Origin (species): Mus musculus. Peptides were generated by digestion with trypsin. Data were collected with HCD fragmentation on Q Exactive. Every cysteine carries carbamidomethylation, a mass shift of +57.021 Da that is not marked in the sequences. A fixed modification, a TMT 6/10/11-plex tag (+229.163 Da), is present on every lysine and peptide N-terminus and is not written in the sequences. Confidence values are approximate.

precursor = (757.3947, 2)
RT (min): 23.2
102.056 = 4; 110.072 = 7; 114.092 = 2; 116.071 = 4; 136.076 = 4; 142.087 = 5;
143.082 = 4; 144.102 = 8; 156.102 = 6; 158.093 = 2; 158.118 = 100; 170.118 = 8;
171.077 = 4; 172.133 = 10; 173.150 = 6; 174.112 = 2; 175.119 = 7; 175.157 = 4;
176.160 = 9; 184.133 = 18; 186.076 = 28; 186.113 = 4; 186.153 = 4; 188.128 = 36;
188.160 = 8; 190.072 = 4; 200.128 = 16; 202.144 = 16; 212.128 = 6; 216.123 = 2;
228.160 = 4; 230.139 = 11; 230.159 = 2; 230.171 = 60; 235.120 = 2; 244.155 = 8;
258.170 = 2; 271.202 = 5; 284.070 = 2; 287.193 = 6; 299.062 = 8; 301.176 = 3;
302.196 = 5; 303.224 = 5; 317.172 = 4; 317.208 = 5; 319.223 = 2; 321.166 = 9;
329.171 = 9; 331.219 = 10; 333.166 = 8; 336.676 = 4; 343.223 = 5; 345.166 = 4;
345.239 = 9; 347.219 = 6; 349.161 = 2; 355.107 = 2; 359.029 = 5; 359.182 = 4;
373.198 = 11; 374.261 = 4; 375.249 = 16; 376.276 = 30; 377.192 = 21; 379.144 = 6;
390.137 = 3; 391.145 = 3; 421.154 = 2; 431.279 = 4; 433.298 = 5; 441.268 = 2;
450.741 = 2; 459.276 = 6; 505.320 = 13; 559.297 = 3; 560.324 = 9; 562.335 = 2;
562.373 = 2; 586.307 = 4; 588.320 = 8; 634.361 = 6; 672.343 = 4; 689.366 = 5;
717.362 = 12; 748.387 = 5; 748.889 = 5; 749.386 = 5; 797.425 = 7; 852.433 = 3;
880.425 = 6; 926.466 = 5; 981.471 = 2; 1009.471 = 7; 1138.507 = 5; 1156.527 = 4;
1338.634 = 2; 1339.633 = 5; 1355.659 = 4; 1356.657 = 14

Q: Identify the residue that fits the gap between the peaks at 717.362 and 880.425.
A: Delta = 163.063; match: tyrosine (Y) (residue mass 163.063).

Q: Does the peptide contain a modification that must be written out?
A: No, none to report.

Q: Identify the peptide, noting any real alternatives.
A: TQEEYEEK - secure

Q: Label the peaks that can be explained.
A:
  376.276 y1 +K
  505.320 y2 +E
  634.361 y3 +E
  797.425 y4 +Y
  926.466 y5 +E
  331.219 b1 +T
  459.276 b2 +Q
  588.320 b3 +E
  717.362 b4 +E
  880.425 b5 +Y
  1009.471 b6 +E
  1138.507 b7 +E
  441.268 b2-H2O
  303.224 a1
  431.279 a2
  560.324 a3
  689.366 a4
  852.433 a5
  981.471 a6
  748.387 precursor-H2O++
  102.056 immonium E
  136.076 immonium Y
  230.171 tag ion
  748.889 precursor-H2O++ isotope
  749.386 precursor-H2O++ 2nd isotope